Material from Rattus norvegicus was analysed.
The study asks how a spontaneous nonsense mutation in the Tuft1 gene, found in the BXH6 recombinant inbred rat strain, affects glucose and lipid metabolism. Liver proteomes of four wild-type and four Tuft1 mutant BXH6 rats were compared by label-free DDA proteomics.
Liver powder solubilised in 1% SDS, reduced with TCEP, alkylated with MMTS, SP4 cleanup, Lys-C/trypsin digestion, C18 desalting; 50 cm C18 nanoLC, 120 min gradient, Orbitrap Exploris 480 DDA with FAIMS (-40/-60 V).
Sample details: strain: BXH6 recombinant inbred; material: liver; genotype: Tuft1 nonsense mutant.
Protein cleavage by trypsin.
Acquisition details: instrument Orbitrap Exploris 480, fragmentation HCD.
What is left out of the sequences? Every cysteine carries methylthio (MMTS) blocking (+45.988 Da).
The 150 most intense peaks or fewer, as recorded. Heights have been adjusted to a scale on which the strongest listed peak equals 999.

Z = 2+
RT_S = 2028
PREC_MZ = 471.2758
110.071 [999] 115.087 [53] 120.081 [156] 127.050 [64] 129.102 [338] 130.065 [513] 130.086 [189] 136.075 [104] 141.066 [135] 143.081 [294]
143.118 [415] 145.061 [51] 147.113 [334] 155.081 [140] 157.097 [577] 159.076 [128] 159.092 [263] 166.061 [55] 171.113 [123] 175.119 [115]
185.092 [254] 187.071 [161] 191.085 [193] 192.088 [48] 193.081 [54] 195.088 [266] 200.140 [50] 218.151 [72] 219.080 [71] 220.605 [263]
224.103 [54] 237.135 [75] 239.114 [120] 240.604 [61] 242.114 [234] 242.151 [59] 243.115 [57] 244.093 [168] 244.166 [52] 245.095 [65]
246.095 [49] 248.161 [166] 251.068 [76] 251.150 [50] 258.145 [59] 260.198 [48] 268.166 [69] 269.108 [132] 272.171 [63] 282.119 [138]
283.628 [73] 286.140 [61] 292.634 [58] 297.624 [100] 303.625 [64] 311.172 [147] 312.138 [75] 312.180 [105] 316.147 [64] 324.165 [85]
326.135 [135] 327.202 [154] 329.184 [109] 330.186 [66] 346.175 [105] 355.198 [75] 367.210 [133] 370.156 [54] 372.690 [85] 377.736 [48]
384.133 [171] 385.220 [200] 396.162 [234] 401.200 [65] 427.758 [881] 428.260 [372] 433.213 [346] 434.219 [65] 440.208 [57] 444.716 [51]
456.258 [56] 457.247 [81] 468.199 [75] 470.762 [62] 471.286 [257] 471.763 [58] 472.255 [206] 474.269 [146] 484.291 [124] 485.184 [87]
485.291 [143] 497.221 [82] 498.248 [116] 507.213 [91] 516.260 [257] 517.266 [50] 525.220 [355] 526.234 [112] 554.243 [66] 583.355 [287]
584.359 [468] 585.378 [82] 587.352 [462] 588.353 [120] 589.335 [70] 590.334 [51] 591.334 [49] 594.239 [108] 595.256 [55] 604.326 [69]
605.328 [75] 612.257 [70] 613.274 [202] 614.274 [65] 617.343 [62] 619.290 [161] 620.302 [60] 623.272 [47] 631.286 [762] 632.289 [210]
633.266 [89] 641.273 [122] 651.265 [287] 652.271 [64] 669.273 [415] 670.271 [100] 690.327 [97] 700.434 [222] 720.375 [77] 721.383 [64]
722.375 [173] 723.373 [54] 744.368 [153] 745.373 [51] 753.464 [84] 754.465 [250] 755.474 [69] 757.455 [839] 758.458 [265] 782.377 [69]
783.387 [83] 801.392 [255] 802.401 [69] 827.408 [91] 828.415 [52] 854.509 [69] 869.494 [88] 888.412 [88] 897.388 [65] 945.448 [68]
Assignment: SPGLLQQAK, 0.99
Theoretical neutral mass: 940.5342 Da | Bond coverage: 7 of 8 | Protein's organism: Rattus norvegicus | Observed mass: 940.537 Da
Peaks accounted for:
- 129.102: y(1)-H2O
- 130.086: y(1)-NH3
- 147.113: y(1)
- 157.097: a(2)
- 185.092: b(2)
- 200.140: y(2)-H2O
- 218.151: y(2)
- 224.103: b(3)-H2O
- 242.114: b(3)
- 243.115: b(3) 13C
- 268.166: int. PGL
- 327.202: a(4)
- 329.184: y(3)-NH3
- 355.198: b(4)
- 427.758: y(8)²⁺
- 428.260: y(8)²⁺ 13C
- 456.258: y(4)-H2O
- 474.269: y(4)
- 587.352: y(5)
- 588.353: y(5) 13C
- 700.434: y(6)
- 757.455: y(7)
- 758.458: y(7) 13C
- 854.509: y(8)